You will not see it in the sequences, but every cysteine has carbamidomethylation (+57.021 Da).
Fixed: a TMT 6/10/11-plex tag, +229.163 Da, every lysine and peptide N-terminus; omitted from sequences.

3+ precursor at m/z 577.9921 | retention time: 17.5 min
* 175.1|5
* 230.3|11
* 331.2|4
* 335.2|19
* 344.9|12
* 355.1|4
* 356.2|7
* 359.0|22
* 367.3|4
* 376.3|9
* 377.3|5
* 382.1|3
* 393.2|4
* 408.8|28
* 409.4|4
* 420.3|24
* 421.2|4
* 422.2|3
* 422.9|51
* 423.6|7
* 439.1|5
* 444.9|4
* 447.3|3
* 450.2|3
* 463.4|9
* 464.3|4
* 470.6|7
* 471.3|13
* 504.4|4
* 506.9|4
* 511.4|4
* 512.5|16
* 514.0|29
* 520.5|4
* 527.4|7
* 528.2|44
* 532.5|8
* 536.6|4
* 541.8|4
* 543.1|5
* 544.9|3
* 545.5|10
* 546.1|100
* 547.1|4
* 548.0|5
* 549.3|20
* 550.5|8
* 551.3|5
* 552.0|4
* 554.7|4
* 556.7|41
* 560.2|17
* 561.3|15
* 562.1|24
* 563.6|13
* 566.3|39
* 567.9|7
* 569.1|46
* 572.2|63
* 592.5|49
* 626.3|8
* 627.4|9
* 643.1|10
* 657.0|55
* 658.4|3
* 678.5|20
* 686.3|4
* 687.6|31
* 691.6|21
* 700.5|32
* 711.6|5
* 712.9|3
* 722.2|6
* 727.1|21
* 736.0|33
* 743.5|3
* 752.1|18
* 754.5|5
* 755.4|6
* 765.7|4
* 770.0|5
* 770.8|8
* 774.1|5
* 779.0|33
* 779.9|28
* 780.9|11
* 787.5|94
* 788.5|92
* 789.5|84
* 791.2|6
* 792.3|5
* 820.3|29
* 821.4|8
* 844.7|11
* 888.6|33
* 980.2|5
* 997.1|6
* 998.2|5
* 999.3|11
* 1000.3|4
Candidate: EKQPLEESASR
Certainty: 0.99
Lower-ranked matches: none close
Monoisotopic mass: 1730.9569 Da | Precursor mass error: -1.4 ppm | Explained intensity: 34% | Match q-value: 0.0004 | Source protein: rRNA methyltransferase 3, mitochondrial (MRM3, Q9HC36) | Residues: 72-82 | Taxon: Homo sapiens | Measured neutral mass: 1730.954 Da | Residues whose order the peaks leave open: K2-Q3
Interpreted peaks: 572.2 prec-18^3; 657.0 b7^2; 422.9 b3^2; 592.5 b6^2; 528.2 b5^2; 888.6 y8; 736.0 b9^2; 700.5 b8^2; 687.6 y10^2; 420.3 y4; 359.0 b2^2 or b1; 727.1 b9-18^2; 691.6 b8-18^2; 549.3 y5; 678.5 y6 or y10-18^2; 471.3 b4^2; 844.7 b3; 550.5 y5 iso1; 175.1 y1; 444.9 y8^2; 421.2 y4 iso1

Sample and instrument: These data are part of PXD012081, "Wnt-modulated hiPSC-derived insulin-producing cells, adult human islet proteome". The specimen is from Homo sapiens. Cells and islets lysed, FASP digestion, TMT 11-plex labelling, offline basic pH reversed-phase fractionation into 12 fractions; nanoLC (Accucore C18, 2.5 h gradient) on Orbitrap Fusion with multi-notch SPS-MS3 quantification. Conditions of this sample: run type: fraction series; material: hiPSC-derived pancreatic endocrine cells and adult pancreatic islets (mixed in TMT pool); extract: basic pH reversed-phase peptide fraction. Protease: trypsin. Fragmentation by CID; spectra measured on Orbitrap Fusion. MS2 resolution: low (0.5 m/z tolerance).